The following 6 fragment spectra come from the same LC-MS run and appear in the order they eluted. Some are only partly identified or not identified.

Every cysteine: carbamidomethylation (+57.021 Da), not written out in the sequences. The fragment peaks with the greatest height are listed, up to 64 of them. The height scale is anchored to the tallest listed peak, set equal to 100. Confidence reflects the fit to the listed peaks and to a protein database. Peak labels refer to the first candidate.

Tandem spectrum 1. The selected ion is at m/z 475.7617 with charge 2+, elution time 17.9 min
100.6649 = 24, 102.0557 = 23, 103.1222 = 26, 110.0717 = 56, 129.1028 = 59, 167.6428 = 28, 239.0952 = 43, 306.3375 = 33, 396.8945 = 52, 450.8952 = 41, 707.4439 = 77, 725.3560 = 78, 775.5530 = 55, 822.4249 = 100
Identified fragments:
y6	725.36
y7	822.42
imm. H	110.07
Top hit: KPHTQSPR
ID confidence: probable, 90%

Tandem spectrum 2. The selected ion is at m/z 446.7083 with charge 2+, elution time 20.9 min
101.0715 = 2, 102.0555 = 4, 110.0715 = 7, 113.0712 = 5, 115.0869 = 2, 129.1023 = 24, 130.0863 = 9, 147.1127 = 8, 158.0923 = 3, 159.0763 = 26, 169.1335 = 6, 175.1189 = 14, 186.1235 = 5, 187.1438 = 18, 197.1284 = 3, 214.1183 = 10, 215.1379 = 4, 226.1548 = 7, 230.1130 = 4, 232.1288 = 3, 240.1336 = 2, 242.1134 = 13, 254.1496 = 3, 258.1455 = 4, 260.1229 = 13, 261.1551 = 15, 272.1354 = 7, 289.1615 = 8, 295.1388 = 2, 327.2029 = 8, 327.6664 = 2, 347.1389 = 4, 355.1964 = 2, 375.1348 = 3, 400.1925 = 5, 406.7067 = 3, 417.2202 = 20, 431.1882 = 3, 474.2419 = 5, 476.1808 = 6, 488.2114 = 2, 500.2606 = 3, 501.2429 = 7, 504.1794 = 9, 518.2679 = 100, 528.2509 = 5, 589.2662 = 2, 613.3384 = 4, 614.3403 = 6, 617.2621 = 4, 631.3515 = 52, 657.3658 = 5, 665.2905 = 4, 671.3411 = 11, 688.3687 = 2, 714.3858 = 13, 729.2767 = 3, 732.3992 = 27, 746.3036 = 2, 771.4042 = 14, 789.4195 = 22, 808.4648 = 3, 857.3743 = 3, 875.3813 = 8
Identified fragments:
y1	147.11
b3	375.13
b4	504.18
b5	617.26
b6	746.30
y1-H2O	129.10
y1-NH3	130.09
y2-H2O	258.15
a3	347.14
a4	476.18
a5	589.27
imm. E	102.06
Top hit: VDCEIEK
ID confidence: probable, 90%

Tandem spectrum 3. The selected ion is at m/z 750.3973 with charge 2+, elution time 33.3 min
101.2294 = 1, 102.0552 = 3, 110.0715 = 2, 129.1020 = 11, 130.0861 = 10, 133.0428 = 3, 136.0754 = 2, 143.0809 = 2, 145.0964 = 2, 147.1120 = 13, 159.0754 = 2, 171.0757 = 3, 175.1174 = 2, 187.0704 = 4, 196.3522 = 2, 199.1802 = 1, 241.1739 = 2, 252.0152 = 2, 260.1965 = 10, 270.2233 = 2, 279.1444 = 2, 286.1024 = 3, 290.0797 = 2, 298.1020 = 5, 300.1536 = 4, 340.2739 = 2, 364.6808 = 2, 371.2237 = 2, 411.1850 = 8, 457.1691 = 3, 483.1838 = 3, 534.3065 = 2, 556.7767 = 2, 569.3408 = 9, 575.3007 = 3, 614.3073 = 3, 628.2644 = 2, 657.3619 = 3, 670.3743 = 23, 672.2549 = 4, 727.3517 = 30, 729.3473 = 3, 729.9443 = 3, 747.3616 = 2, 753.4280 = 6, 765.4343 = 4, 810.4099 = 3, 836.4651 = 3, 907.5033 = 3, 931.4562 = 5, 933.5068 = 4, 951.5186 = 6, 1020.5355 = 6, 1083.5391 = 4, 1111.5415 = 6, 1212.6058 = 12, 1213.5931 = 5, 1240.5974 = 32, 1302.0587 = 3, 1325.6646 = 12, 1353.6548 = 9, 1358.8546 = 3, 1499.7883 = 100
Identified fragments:
y1	147.11
y2	260.20
y6	747.36
y8	931.46
y11^2	657.36
b2	187.07
b3	300.15
b5	569.34
b7	753.43
b9	951.52
b10	1111.54
b11	1240.60
b12	1353.65
y1-H2O	129.10
y1-NH3	130.09
y3-H2O	371.22
y6-H2O	729.35
b9-H2O	933.51
a2	159.08
a11	1212.61
parent	1499.79
imm. E	102.06
imm. C(cam)	133.04
Top hit: GELLRPSPTCEIK
ID confidence: confident, 99%

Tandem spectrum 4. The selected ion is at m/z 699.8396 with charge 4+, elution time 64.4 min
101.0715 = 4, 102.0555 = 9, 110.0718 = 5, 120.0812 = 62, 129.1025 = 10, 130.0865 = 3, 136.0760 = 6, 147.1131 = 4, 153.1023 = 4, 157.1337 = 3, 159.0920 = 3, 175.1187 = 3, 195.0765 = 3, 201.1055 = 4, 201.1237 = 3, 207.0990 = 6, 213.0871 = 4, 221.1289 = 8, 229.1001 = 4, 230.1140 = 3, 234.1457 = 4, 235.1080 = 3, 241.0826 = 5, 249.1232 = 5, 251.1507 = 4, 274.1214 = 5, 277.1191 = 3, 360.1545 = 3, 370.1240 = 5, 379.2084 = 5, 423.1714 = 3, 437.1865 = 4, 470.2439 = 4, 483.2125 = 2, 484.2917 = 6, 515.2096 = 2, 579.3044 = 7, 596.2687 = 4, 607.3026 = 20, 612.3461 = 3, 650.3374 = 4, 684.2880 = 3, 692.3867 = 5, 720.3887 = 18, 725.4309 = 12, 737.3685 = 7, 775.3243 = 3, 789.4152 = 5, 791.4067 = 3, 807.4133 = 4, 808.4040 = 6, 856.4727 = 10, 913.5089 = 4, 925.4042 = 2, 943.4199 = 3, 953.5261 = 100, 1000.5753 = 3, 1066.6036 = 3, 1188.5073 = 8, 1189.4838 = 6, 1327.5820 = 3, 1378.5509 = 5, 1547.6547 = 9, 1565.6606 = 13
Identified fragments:
y1	147.11
y2	234.15
y4	484.29
y5	612.35
y6	725.43
y7	856.47
y8	953.53
y9	1066.60
y1-H2O	129.10
y1-NH3	130.09
b2-NH3	241.08
b3-NH3	370.12
b4-NH3	483.21
b5-H2O	596.27
b6-NH3	684.29
b8-NH3	943.42
b10-H2O	1188.51
b10-NH3	1189.48
b13-H2O	1565.66
a1	101.07
a2	230.11
int. PM-CO	201.11
int. IS	201.12
int. TF-CO	221.13
int. PM	229.10
int. TF	249.12
int. HI	251.15
int. FE	277.12
int. LQH	379.21
int. PMLQ	470.24
int. PMLQH	607.30
int. PMLQHI	720.39
imm. E	102.06
imm. H	110.07
imm. F	120.08
Top hit: QEELNSKMMDFETFLPMLQHISK
ID confidence: probable, 90%

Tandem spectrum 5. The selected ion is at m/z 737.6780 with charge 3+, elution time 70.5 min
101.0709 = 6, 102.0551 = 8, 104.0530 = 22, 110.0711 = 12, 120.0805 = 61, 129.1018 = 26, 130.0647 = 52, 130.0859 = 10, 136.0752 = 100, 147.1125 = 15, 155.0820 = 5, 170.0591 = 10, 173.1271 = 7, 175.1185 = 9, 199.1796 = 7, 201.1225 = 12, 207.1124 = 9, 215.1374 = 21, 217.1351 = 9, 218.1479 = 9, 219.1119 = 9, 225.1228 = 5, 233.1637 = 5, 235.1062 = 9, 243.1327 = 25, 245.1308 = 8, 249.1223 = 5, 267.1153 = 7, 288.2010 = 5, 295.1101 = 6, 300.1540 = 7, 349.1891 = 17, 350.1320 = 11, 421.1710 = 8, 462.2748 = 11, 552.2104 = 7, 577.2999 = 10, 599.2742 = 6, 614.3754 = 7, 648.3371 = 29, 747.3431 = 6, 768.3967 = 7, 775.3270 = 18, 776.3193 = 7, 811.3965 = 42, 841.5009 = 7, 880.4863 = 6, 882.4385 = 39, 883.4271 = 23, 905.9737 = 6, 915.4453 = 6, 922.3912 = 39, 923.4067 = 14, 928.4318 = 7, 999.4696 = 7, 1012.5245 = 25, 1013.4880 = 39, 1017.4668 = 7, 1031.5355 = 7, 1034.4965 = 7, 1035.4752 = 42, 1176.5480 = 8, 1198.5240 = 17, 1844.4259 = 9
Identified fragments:
y1	147.11
y2	218.15
y3	349.19
y4	462.27
y5	577.30
y6	648.34
y7	811.40
y8	882.44
y9	1013.49
y10	1176.55
b6	775.33
b7	922.39
b8	1035.48
b9	1198.52
y1-H2O	129.10
y1-NH3	130.09
y2-NH3	201.12
b8-H2O	1017.47
b15-NH3^2	923.41
int. AY-CO	207.11
int. LE-CO	215.14
int. IM-CO	217.14
int. LE-H2O	225.12
int. AY	235.11
int. LE	243.13
int. IM	245.13
int. YM-CO	267.12
int. YM	295.11
int. ADI	300.15
int. YAD	350.13
int. AYAD	421.17
imm. E	102.06
imm. M	104.05
imm. F	120.08
imm. Y	136.08
Top hit: CKLEEDFLYMAYADIMAK
ID confidence: confident, 99%

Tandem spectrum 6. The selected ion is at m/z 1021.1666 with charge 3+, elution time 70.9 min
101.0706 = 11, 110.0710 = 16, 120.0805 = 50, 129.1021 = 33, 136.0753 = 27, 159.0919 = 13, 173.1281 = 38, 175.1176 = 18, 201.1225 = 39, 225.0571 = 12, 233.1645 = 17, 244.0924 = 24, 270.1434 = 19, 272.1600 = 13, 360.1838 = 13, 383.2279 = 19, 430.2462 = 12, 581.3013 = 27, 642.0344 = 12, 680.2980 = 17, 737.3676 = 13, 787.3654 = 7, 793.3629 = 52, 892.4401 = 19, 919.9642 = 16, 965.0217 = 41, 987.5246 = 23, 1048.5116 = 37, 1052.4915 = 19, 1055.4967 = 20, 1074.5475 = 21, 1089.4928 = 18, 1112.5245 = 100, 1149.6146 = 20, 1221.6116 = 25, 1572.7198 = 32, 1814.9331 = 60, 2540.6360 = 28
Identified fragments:
y5	680.30
y6	793.36
y7	892.44
y8	1055.50
y9	1112.52
b2	201.12
y1-H2O	129.10
b3-H2O	270.14
b4-H2O	383.23
a2	173.13
int. SLA	272.16
imm. Q	101.07
imm. Y	136.08
imm. W	159.09
Top hit: SISLAWTKPMYDGGTDIIGYVLEM[+15.9949]QEK
ID confidence: possible, 60%

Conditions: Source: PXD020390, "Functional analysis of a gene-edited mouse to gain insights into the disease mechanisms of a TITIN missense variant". Taxon: Mus musculus. Sample details: material: heart. Enzymatic digestion was performed using trypsin. Mass spectrometer: Q Exactive.